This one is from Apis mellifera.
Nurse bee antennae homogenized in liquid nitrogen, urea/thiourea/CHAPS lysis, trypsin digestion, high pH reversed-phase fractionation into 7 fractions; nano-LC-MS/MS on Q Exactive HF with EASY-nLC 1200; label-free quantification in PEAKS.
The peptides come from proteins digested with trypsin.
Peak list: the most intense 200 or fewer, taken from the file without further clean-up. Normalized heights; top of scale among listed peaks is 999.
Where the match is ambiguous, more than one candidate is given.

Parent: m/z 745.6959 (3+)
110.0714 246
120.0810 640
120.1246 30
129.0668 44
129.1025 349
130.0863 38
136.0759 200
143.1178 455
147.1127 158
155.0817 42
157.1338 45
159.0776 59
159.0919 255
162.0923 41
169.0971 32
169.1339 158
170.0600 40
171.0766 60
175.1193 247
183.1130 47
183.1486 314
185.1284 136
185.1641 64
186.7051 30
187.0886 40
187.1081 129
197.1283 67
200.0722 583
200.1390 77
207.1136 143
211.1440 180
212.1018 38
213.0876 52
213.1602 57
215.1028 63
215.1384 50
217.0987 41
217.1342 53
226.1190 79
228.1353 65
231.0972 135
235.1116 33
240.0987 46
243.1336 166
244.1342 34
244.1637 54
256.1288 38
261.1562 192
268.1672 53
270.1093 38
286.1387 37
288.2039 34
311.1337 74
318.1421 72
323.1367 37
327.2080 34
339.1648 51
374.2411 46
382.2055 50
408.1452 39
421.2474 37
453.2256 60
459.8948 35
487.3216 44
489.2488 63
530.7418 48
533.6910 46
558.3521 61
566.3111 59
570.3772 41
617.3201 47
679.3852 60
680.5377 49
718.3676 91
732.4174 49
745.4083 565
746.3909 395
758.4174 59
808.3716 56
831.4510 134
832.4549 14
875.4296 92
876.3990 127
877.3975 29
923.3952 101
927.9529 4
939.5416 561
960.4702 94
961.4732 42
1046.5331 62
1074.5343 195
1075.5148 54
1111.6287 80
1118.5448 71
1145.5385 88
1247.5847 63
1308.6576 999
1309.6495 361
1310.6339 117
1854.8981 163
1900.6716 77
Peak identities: 147.1127 (y1 +K), 261.1562 (y2 +N), 374.2411 (y3 +I), 487.3216 (y4 +I), 244.1637 (y4^2), 558.3521 (y5 +A), 939.5416 (y8 +PFH), 1111.6287 (y10 +TA), 235.1116 (b2 +FS), 129.1025 (y1-H2O), 130.0863 (y1-NH3), 217.0987 (b2-H2O), 318.1421 (b3-H2O), 207.1136 (a2), 453.2256 (int. APFH), 566.3111 (int. PFHAI), 110.0714 (immonium H), 120.0810 (immonium F), 159.0919 (immonium W)
Interpretation: FSTEAWDATDTAPFHAIINK
Estimated probability: 90%
Calculated monoisotopic mass: 2234.0644 Da | Precursor mass error: +0.7 ppm | Bond coverage: 8 of 19 | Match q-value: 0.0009